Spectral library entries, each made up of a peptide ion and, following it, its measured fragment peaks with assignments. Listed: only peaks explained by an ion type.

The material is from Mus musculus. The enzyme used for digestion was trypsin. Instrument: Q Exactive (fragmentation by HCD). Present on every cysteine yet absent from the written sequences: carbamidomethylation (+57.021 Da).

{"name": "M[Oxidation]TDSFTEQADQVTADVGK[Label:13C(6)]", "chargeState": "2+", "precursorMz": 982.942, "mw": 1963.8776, "peak_mz": [135.122, 210.154, 221.096, 249.090, 309.222, 346.107, 364.119, 424.251, 433.139, 451.150, 495.286, 580.207, 596.333, 695.398, 823.460, 938.481, 1009.516, 1119.576, 1120.557, 1137.572, 1266.623, 1367.672, 1514.733, 1601.772, 1716.782], "intensity": [72, 713, 306, 762, 476, 120, 330, 480, 365, 413, 327, 171, 999, 353, 294, 508, 588, 138, 140, 349, 546, 732, 150, 162, 124], "ann": ["y1-H2O", "y2", "a2", "b2", "y3", "b3-H2O", "b3", "y4", "b4-H2O", "b4", "y5", "b5-H2O", "y6", "y7", "y8", "y9", "y10", "y11-H2O", "y11-NH3", "y11", "y12", "y13", "y14", "y15", "y16"]}
Probability correct: 99%

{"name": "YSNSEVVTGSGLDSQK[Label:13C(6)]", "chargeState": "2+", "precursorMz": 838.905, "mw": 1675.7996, "peak_mz": [136.075, 202.083, 217.083, 223.108, 251.102, 264.163, 271.104, 289.117, 331.124, 347.137, 368.224, 430.194, 483.248, 563.208, 581.223, 653.350, 740.388, 761.358, 797.408, 898.459, 997.528, 1096.594, 1225.614, 1312.662], "intensity": [485, 108, 70, 139, 144, 90, 59, 70, 74, 94, 271, 105, 245, 258, 106, 136, 104, 72, 686, 940, 999, 669, 97, 131], "ann": ["imm Y", "internal SN", "internal SE", "a2", "b2", "y2-NH3", "internal SNS-H2O", "internal SNS", "internal NSE", "b3-H2O", "y3", "internal NSEV", "y4", "b5-H2O", "b5", "y6", "y7", "b7-H2O", "y8", "y9", "y10", "y11", "y12", "y13"]}
Probability correct: 99%

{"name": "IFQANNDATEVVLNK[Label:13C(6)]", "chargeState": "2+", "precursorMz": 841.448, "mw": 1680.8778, "peak_mz": [120.081, 135.123, 136.106, 153.133, 172.108, 200.102, 228.135, 233.164, 261.159, 267.175, 276.132, 380.257, 389.218, 415.155, 460.257, 479.329, 578.397, 702.364, 702.858, 707.441, 808.479, 879.516, 994.543, 1108.589, 1205.624, 1222.638, 1276.628, 1293.672], "intensity": [659, 294, 61, 142, 111, 110, 86, 999, 605, 672, 513, 801, 603, 78, 152, 760, 323, 274, 341, 261, 329, 316, 321, 465, 104, 529, 97, 742], "ann": ["imm F", "y1-H2O", "y1-NH3", "y1", "internal QA-CO", "internal QA", "internal LN", "a2", "b2", "y2", "internal FQ", "y3", "b3", "internal ANND", "b4", "y4", "y5", "y13-H2O++", "y13-NH3++", "y6", "y7", "y8", "y9", "y10", "y11-NH3", "y11", "y12-NH3", "y12"]}
Probability correct: 99%